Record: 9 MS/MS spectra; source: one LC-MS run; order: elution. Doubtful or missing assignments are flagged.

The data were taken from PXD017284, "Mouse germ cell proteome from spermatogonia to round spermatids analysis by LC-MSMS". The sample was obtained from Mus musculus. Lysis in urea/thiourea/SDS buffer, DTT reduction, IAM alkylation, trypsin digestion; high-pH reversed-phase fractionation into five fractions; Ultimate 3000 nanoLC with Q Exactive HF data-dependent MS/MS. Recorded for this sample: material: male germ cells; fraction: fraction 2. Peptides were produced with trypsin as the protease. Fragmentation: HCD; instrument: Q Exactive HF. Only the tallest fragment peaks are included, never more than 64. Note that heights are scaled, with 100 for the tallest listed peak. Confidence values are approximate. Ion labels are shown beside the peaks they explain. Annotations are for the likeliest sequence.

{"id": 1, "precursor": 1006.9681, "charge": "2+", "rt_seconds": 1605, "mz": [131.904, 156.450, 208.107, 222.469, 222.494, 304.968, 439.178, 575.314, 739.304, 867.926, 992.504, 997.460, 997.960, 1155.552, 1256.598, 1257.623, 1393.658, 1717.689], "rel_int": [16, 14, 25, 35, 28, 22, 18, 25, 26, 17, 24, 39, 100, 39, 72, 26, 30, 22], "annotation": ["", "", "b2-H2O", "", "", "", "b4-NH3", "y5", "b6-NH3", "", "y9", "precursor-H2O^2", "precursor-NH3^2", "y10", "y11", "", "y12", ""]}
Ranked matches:
#1 QPETYHTYTTNTPTTTR selected as M+1 [0.90]
Modifications: none | Share of listed intensity explained: 69% | Species: Mus musculus

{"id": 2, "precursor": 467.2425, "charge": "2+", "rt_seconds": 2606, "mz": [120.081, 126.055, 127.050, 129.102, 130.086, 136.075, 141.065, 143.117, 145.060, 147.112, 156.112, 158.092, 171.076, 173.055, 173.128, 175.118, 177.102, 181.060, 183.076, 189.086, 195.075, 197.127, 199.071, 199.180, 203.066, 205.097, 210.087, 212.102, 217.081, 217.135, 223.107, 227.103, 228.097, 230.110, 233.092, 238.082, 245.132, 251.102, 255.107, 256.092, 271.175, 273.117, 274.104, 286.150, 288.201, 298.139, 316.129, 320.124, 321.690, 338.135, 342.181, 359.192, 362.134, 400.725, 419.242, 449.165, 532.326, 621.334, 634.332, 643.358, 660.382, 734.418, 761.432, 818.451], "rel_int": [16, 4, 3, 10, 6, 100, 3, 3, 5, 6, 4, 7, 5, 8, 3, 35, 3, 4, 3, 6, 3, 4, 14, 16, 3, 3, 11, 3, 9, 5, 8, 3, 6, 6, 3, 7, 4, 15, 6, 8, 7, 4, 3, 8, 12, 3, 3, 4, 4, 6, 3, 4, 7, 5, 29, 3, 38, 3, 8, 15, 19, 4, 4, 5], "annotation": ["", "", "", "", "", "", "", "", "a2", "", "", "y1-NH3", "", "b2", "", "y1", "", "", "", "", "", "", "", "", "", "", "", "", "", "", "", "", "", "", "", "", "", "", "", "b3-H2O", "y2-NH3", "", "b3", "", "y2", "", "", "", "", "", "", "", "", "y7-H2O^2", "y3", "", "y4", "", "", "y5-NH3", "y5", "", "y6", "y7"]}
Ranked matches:
#1 N[+0.9840]GTQLMIR [0.99]
Modifications: deamidation on N1 | Share of listed intensity explained: 35% | Species: Mus musculus

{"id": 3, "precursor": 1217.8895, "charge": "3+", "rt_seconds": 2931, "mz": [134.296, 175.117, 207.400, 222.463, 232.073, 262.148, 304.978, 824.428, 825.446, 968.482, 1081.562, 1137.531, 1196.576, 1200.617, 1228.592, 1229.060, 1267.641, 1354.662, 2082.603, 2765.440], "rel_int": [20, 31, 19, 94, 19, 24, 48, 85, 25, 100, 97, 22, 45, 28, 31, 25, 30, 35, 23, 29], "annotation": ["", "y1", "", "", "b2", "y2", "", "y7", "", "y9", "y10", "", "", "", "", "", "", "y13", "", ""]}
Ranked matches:
#1 AC[+57.0215]TN[+0.9840]GSGSLGSTTPASSGTATAATNASADLGSPSLQHSR selected as M+2 [0.35]
#2 AC[+57.0215]TNGSGSLGSTTPASSGTATAATN[+0.9840]ASADLGSPSLQHSR selected as M+2 [0.20]

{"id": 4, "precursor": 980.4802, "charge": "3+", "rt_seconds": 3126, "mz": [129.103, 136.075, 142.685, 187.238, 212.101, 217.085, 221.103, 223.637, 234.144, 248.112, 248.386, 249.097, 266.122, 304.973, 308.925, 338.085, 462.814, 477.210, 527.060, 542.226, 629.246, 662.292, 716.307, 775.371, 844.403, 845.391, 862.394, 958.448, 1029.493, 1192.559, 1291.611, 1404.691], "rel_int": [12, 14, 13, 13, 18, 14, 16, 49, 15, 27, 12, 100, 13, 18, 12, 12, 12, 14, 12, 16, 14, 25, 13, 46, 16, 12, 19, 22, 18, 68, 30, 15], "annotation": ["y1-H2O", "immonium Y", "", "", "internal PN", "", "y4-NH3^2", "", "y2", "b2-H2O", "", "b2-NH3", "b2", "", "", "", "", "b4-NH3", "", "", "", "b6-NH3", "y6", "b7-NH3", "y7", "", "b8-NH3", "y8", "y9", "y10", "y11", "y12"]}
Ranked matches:
#1 QHLN[+0.9840]GQISPNSENLLVYANKEESHSK selected as M+2 [0.85]
Modifications: deamidation on N4 | Share of listed intensity explained: 71% | Species: Mus musculus

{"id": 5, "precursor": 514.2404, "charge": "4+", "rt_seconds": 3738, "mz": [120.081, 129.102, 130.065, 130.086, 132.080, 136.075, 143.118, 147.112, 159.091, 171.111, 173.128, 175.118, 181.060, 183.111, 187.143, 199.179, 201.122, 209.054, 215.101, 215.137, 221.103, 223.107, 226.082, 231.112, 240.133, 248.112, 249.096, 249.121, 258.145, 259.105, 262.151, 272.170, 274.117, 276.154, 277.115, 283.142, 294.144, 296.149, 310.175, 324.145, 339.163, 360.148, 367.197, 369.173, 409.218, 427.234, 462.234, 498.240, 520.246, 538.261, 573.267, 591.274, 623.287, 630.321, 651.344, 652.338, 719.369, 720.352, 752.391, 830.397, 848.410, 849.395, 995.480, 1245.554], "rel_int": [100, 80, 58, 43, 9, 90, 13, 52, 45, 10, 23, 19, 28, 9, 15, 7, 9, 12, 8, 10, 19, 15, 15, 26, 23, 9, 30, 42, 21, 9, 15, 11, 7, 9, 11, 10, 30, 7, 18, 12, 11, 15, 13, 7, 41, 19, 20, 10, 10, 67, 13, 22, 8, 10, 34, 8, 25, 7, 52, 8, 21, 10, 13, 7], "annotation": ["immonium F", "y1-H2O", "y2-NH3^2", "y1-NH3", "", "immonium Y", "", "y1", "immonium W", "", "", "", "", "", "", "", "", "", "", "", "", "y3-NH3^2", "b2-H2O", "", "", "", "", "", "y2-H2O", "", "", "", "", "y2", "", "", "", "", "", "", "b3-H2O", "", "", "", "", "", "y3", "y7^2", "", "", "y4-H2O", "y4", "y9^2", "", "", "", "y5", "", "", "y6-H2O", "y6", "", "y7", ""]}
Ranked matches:
#1 ENLQHWSYFEKEWEK selected as M+1 [0.99]
Modifications: none | Share of listed intensity explained: 47% | Species: Mus musculus

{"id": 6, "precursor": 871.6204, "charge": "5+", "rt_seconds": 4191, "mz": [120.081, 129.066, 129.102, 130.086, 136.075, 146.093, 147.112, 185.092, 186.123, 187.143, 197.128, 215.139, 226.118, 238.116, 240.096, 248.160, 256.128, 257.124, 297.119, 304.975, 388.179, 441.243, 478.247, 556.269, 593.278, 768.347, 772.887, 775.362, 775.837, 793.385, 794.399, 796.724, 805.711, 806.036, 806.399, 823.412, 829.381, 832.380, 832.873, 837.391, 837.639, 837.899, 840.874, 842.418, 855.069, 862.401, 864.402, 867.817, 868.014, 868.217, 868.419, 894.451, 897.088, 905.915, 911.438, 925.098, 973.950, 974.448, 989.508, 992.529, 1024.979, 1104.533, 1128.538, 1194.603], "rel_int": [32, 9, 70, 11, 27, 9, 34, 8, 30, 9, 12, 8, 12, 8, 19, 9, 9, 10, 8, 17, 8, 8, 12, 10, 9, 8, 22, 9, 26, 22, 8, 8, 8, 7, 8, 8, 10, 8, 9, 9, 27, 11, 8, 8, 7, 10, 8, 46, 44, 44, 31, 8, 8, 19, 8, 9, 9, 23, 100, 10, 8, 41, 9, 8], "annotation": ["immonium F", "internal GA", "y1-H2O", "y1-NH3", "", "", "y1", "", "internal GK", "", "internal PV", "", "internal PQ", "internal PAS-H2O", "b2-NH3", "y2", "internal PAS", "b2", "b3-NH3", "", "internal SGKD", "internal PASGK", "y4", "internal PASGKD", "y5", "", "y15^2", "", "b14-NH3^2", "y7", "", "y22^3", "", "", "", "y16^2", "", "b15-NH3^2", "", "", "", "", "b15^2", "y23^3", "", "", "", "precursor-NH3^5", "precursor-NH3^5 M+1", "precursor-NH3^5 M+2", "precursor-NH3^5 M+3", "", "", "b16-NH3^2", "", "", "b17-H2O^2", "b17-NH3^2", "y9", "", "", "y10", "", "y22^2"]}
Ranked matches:
#1 QQGAHEERPQFSGDLFHPQELFQTPASGKDPVTVDETTK selected as M+2 [0.90]
Modifications: none | Share of listed intensity explained: 74% | Species: Mus musculus

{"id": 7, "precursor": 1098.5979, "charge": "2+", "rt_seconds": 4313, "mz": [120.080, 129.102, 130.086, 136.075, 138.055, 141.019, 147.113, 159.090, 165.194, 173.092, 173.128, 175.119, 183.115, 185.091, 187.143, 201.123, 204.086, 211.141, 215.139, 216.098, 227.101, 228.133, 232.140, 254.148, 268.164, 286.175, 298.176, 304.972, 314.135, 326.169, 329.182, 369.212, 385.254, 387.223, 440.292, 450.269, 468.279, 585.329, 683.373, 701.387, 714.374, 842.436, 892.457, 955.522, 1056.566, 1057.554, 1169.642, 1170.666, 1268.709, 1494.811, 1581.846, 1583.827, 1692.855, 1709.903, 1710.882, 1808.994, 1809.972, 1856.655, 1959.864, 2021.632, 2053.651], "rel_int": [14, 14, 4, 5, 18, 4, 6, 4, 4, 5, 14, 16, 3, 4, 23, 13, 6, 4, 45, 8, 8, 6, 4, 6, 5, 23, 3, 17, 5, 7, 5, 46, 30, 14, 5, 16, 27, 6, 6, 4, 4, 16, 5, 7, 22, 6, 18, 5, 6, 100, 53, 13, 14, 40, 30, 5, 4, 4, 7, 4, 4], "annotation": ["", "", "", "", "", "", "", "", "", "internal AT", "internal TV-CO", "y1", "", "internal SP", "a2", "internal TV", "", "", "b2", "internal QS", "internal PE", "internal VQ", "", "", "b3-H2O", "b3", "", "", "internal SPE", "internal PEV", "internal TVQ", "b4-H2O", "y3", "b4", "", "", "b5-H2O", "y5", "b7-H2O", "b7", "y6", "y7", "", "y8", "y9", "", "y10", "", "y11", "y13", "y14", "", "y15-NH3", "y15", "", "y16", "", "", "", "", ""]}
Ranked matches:
#1 TLATVQSPEVITLQEAEPIR selected as M+1 [0.99]
Modifications: none | Share of listed intensity explained: 74% | Species: Mus musculus

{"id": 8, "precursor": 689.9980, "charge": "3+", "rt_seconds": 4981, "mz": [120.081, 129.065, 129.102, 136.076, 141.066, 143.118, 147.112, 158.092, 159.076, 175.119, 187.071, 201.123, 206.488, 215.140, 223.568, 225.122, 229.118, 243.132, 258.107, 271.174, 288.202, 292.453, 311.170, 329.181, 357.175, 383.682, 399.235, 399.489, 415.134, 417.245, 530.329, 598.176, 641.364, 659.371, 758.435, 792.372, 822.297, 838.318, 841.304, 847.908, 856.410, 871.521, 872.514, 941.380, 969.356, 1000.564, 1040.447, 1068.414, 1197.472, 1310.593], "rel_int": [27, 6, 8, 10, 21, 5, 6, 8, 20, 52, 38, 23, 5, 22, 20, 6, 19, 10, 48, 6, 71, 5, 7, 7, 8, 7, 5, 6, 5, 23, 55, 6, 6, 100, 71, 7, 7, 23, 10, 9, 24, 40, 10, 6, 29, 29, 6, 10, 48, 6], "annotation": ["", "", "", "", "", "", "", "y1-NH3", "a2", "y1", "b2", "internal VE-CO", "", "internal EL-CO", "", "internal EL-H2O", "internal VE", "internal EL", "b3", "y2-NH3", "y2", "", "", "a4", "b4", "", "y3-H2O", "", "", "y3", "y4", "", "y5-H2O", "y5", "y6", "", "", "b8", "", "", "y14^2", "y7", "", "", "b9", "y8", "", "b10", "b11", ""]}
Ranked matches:
#1 ADAVQDSEMVELVELEIR, carrying a sodium ion in place of a proton (+21.982 Da) at an undetermined site [0.90]
Species: Mus musculus

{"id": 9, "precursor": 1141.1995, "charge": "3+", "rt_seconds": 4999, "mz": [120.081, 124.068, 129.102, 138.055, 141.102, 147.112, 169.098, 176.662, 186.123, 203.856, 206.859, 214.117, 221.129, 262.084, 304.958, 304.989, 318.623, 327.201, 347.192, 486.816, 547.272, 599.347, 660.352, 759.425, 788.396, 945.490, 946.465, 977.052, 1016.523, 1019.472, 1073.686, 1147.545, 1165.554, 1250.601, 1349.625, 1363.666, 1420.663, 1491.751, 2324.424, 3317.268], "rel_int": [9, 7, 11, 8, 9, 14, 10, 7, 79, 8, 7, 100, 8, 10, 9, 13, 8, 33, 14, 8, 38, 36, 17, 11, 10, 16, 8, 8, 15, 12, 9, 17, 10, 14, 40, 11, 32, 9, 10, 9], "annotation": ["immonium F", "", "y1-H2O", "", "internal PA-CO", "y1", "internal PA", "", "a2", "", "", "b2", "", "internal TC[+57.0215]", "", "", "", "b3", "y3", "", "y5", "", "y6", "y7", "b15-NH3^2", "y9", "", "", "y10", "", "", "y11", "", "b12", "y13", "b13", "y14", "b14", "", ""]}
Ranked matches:
#1 NVLPALSHSDESIQTC[+57.0215]TFASDMAADVIAEAEK selected as M+1 [0.90]
Modifications: carbamidomethylation on C16 | Share of listed intensity explained: 74% | Species: Mus musculus